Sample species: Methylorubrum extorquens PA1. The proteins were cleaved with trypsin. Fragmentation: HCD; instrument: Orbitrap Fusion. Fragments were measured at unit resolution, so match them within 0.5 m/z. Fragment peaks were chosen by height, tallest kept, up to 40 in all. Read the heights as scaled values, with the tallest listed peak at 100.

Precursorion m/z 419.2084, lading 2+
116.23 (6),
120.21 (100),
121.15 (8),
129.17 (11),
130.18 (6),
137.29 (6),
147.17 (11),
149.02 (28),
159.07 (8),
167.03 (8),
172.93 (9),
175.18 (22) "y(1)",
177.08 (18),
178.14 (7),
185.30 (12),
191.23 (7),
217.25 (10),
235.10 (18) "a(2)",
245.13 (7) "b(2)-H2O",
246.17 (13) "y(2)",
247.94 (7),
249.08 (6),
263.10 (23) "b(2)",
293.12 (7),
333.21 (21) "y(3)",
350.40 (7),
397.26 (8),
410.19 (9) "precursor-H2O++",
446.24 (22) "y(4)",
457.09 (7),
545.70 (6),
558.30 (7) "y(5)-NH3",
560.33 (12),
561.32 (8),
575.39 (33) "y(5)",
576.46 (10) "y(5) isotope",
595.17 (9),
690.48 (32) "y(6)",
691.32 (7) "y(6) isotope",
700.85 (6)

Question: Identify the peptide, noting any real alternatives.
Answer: FDELSAR, probability 0.99

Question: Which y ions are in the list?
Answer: y1, y2, y3, y4, y5 and y6.

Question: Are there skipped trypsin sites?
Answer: Missed cleavages: none.